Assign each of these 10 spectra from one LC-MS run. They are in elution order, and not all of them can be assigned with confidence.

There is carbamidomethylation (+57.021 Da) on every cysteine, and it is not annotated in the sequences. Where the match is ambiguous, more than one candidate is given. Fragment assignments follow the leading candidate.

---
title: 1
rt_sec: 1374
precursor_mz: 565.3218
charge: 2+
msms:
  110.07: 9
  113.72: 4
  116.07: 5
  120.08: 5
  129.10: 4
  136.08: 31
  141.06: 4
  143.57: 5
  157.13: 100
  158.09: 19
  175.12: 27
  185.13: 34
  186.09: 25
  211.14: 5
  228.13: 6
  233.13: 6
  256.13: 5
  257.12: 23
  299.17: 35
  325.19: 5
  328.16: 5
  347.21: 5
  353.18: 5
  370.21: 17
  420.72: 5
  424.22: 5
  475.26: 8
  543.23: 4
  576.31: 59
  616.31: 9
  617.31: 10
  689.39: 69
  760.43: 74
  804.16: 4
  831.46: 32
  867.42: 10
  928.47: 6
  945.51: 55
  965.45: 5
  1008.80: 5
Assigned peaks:
y1 +R: 175.12
y3 +AT: 347.21
y4 +Q: 475.26
y5 +T: 576.31
y6 +L: 689.39
y7 +A: 760.43
y8 +A: 831.46
y9 +N: 945.51
b2 +AI: 185.13
b3 +N: 299.17
b4 +A: 370.21
y1-17: 158.09
y9-17: 928.47
b4-17: 353.18
b5-17: 424.22
a2: 157.13
internal-NA: 186.09
internal-IN: 228.13
internal-NAA: 257.12
Suggested sequence: AINAALTQATR
How sure: firm
Other candidates: n/a

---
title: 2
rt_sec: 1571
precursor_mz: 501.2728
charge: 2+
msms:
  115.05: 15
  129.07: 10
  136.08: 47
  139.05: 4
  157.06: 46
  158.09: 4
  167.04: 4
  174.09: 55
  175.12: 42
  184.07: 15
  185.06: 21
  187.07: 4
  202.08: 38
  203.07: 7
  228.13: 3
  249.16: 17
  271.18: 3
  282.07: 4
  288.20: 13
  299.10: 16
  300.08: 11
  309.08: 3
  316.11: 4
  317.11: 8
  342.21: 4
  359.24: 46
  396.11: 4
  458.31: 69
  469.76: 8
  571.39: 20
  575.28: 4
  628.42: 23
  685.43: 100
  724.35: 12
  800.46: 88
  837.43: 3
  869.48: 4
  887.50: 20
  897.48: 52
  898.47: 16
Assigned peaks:
y1 +R: 175.12
y2 +L: 288.20
y3 +A: 359.24
y4 +V: 458.31
y5 +L: 571.39
y6 +G: 628.42
y7 +G: 685.43
y8 +D: 800.46
y9 +S: 887.50
b2 +NS: 202.08
b3 +D: 317.11
y1-17: 158.09
y2-17: 271.18
y3-17: 342.21
y9-18: 869.48
b2-18: 184.07
b2-17: 185.06
b3-18: 299.10
b3-17: 300.08
a2: 174.09
internal-GG: 115.05
internal-SD: 203.07
internal-GGL: 228.13
Suggested sequence: NSDGGLVALR
How sure: firm
Other candidates: n/a

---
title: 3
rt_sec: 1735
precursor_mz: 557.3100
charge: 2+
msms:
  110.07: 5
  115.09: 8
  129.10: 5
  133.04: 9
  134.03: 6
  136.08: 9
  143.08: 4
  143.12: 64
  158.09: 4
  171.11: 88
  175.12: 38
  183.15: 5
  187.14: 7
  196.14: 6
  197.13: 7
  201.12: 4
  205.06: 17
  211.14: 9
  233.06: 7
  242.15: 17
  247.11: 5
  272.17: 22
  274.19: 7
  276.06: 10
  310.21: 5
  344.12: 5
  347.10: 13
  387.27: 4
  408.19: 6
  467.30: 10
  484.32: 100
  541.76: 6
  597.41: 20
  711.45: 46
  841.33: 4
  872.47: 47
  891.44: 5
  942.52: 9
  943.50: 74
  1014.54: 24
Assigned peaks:
y1 +R: 175.12
y2 +V: 274.19
y3 +I: 387.27
y4 +P: 484.32
y5 +L: 597.41
y7 +CN(+0.98): 872.47
y8 +A: 943.50
y9 +A: 1014.54
b2 +VA: 171.11
b3 +A: 242.15
y1-17: 158.09
y4-17: 467.30
a2: 143.12
internal-AA-28: 115.09
internal-AA: 143.08
internal-LP-28: 183.15
internal-LP: 211.14
internal-CN(+0.98): 276.06
internal-PIV: 310.21
internal-ACN(+0.98): 347.10
Imm-C(cam): 133.04
Suggested sequence: VAACN(+0.98)LPIVR
How sure: firm
Other candidates: n/a

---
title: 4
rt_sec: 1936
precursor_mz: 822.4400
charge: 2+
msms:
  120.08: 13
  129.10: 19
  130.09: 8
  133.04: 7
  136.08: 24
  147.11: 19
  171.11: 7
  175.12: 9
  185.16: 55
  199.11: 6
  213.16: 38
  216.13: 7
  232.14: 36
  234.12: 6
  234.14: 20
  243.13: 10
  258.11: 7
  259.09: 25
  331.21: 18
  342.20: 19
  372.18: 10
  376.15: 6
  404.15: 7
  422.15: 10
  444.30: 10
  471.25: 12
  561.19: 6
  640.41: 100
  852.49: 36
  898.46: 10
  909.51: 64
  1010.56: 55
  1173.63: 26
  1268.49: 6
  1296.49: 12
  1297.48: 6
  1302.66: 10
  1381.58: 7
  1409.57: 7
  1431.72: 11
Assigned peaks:
y1 +R: 175.12
y2 +G: 232.14
y3 +V: 331.21
y4 +L: 444.30
y6 +PV: 640.41
y8 +PD: 852.49
y9 +G: 909.51
y10 +T: 1010.56
y11 +Y: 1173.63
y12 +E: 1302.66
y13 +E: 1431.72
b2 +VI: 213.16
b3 +E: 342.20
b4 +E: 471.25
a2: 185.16
internal-IE: 243.13
internal-EE: 259.09
internal-IEE: 372.18
internal-EEY-18: 404.15
internal-EEY: 422.15
Imm-Y: 136.08
Suggested sequence: VIEEYTGPDPVLVGR
How sure: firm
Other candidates: n/a

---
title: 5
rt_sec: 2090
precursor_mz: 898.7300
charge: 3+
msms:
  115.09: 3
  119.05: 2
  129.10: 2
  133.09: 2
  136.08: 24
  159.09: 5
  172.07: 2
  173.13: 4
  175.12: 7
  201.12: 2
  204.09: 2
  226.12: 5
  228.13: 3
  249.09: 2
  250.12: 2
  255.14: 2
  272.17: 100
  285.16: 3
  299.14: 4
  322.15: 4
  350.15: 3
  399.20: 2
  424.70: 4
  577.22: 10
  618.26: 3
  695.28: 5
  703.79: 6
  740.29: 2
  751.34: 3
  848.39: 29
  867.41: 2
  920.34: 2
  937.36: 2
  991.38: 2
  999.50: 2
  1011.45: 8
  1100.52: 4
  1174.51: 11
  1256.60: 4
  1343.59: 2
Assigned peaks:
y1 +R: 175.12
y2 +P: 272.17
y7: 751.34
y8 +P: 848.39
y8^2+: 424.70
y9 +Y: 1011.45
y10 +Y: 1174.51
b2 +WY: 350.15
b7: 937.36
y2-17: 255.14
b7-17: 920.34
a2: 322.15
internal-NL: 228.13
internal-PGGSYD: 577.22
Imm-Y: 136.08
Imm-W: 159.09
Suggested sequence: WYNNCQAANLN(+0.98)GIYYPGGSYDPR
How sure: tentative
Other candidates: WYNNCQAANLNGIYYPGGSYDPR isolated at M+1 - speculative
Either deamidation, or the instrument picked a heavier isotope.

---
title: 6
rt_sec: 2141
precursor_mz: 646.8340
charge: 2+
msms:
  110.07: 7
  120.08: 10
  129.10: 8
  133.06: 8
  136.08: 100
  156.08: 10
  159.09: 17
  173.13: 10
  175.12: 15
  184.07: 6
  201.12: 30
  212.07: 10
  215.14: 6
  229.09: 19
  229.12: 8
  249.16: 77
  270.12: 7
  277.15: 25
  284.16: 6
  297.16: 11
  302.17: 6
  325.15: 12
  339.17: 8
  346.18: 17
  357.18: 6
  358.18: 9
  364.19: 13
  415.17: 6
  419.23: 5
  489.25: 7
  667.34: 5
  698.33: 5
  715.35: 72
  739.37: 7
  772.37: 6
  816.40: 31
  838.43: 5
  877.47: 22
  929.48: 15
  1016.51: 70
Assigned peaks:
y1 +R: 175.12
y3 +QW: 489.25
y5 +PE: 715.35
y5^2+: 358.18
y6 +T: 816.40
y7 +L: 929.48
y8 +S: 1016.51
b2 +YL: 277.15
b3 +S: 364.19
y5-17: 698.33
b3-18: 346.18
a2: 249.16
internal-LS-28: 173.13
internal-LS: 201.12
internal-LT: 215.14
internal-SLT-18: 284.16
internal-SLT: 302.17
Imm-Y: 136.08
Imm-W: 159.09
Suggested sequence: YLSLTPEQWR
How sure: firm
Other candidates: n/a

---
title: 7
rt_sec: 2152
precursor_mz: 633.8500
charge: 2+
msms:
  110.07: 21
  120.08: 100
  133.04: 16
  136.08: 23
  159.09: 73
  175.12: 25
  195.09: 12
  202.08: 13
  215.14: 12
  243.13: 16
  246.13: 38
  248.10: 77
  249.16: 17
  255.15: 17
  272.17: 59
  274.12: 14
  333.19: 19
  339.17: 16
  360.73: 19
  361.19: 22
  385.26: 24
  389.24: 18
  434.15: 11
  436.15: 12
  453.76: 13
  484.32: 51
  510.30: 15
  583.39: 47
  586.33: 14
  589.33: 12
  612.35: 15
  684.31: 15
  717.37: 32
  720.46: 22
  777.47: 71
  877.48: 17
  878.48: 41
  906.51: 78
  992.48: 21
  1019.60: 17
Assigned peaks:
y1 +R: 175.12
y2 +P: 272.17
y3 +I: 385.26
y4 +V: 484.32
y5 +V: 583.39
y6^2+ +H: 360.73
y7 +G: 777.47
y7^2+: 389.24
y8 +E: 906.51
y8^2+: 453.76
y9 +I: 1019.60
y9^2+: 510.30
b2 +(+43.01)-GF: 248.10
b3 +I: 361.19
b6 +EGH: 684.31
y2-17: 255.15
a3: 333.19
internal-GH: 195.09
internal-IE-28: 215.14
internal-IE: 243.13
Imm-H: 110.07
Imm-F: 120.08
Suggested sequence: (+43.01)-GFIEGHVVIPR
How sure: firm
Other candidates: n/a

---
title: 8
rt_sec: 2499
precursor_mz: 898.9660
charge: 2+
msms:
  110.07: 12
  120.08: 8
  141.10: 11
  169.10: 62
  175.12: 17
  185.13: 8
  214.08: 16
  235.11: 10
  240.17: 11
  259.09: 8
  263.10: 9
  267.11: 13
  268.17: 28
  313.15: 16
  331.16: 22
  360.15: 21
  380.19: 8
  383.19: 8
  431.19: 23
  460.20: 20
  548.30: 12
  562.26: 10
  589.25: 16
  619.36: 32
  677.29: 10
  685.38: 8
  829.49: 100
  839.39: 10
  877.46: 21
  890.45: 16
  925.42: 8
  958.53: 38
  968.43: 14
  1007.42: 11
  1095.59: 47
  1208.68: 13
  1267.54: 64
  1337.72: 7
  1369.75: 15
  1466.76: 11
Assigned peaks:
y1 +R: 175.12
y5: 619.36
y7 +PI: 829.49
y8 +E: 958.53
y9 +H: 1095.59
y9^2+: 548.30
y10 +L: 1208.68
y11 +E: 1337.72
y12 +E: 1466.76
b3 +(+43.01)-STV: 331.16
b4 +E: 460.20
b5 +E: 589.25
b7 +LH: 839.39
b8 +E: 968.43
b2-18: 214.08
b3-18: 313.15
p-17^2+: 890.45
internal-EE: 259.09
internal-HE: 267.11
internal-ELH: 380.19
Imm-H: 110.07
Imm-F: 120.08
Suggested sequence: (+43.01)-STVEELHEPIPSLFR
How sure: firm
Other candidates: n/a

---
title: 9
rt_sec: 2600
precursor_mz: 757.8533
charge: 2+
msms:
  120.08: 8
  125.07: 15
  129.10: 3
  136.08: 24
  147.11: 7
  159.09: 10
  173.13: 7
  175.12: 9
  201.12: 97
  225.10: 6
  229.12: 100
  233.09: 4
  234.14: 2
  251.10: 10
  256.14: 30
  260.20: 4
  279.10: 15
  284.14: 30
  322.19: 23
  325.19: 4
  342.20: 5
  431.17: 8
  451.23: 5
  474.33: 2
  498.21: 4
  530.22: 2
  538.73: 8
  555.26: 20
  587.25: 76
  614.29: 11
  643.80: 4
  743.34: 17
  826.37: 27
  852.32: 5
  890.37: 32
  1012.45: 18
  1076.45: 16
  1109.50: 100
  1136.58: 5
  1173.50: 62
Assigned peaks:
y1 +R: 175.12
y2 +F: 322.19
y3 +E: 451.23
y4 +Y: 614.29
y5 +E: 743.34
y6 +M(+15.99): 890.37
y7 +W: 1076.45
y7^2+: 538.73
y8 +P: 1173.50
y8^2+: 587.25
y9^2+ +I: 643.80
b2 +DL: 229.12
b3 +I: 342.20
y6-64: 826.37
y7-64: 1012.45
y7-17^2+: 530.22
y8-64: 1109.50
y8-64^2+: 555.26
a2: 201.12
internal-PW-28: 256.14
internal-PW: 284.14
internal-PWM(+15.99): 431.17
internal-PWM(+15.99)EYE: 852.32
Imm-F: 120.08
Imm-Y: 136.08
Imm-W: 159.09
Suggested sequence: DLIPWM(+15.99)EYEFR
How sure: firm
Other candidates: n/a

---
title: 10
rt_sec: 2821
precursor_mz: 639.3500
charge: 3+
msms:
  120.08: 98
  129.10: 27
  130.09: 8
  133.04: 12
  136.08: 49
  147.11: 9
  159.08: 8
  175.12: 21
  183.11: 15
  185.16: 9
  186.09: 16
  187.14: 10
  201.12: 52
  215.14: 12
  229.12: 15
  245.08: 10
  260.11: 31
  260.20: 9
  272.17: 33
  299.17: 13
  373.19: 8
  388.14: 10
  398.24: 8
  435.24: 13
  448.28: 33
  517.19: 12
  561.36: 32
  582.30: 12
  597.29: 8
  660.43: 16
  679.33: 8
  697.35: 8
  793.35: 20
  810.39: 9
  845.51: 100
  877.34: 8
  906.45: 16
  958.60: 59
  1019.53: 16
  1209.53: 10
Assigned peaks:
y1 +K: 147.11
y2 +L: 260.20
y4 +ST: 448.28
y5 +L: 561.36
y6 +V: 660.43
y8 +GQ: 845.51
y9 +I: 958.60
b2 +EV: 229.12
y1-18: 129.10
y1-17: 130.09
b6-17: 597.29
a2: 201.12
internal-IGQ: 299.17
internal-TGND: 388.14
Suggested sequence: EVLTGNDEVIGQVLSTLK isolated at M+1
How sure: fair
Other candidates: EVLTGN(+0.98)DEVIGQVLSTLK - speculative
Either deamidation, or the instrument picked a heavier isotope.

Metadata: Source species: Homo sapiens. Urine ultrafiltration separating proteins (retentate, digested) from endogenous peptides (filtrate); each fractionated into pooled fractions (3-5, 6, 7-9); LC-MS/MS on Q Exactive, duplicate injections. Sample conditions: material: urine; clinical group: healthy; extract: protein fraction (ultrafiltration retentate, digested); fraction: fraction 3-5; method: LC-MS/MS, Q Exactive. Fragmentation used: HCD.